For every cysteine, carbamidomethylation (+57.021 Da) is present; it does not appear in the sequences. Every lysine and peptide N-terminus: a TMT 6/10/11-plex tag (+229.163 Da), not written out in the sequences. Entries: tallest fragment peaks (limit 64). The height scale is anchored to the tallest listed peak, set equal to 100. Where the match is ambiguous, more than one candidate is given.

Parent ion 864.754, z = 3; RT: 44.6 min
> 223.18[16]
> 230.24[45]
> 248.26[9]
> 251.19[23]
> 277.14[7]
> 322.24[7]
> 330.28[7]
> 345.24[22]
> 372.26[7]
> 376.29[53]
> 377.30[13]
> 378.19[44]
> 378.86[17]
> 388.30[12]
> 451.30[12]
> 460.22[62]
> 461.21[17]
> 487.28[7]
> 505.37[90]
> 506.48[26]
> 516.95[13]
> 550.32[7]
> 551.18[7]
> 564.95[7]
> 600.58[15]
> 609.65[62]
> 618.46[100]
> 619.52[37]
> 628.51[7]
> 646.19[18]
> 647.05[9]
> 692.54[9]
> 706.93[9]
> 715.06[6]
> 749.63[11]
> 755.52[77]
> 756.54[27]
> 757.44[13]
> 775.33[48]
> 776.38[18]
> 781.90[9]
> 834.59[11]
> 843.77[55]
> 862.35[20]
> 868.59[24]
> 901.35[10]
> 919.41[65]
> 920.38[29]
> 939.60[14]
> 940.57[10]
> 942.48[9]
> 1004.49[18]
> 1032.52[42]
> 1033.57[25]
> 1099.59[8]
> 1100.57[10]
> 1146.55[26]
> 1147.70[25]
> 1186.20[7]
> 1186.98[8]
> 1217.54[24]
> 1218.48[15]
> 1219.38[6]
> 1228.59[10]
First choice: DDWESGLNAM[Oxidation]ECALHLEK
ID confidence: 99%
Modified residues: oxidation on M10
Chemical formula: C105[13C]8H176N26[15N]2O37S2
Theoretical neutral mass: 2591.2402 Da
Intensity explained: 72%
Protein match: Ferritin heavy chain (Fth1, P09528)
Organism: Mus musculus
Precursor neutral mass: 2591.240 Da
Fragment annotation: 345.24: b1+ | 376.29: y1+ | 377.30: y1+ iso1 | 378.19: y4++ | 388.30: b4++ | 460.22: b2+ | 461.21: b2+ iso1 | 487.28: y2-H2O+ | 505.37: y2+ | 506.48: y2+ iso1 | 516.95: b7++ | 550.32: y7++ | 609.65: b9++ | 618.46: y3+ | 619.52: y3+ iso1 | 646.19: b3+ | 647.05: b3+ iso1 | 715.06: y10-H2O++ | 755.52: y4+ | 756.54: y4+ iso1 | 775.33: b4+ | 776.38: b4+ iso1 | 862.35: b5+ | 868.59: y5+ | 919.41: b6+ or b14++ | 939.60: y6+ | 940.57: y6+ iso1 | 1004.49: a7+ | 1032.52: b7+ | 1033.57: b7+ iso1 | 1099.59: y7+ | 1146.55: b8+ | 1217.54: b9+ | 1218.48: b9+ iso1 | 1228.59: y8+

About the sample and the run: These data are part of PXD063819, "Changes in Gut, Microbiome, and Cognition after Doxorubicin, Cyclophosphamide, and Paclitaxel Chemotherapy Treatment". organism=Mus musculus. Protease used: trypsin. Mass spectrometer used: Orbitrap Eclipse. Fragment masses are of low resolution, good to about 0.5 m/z.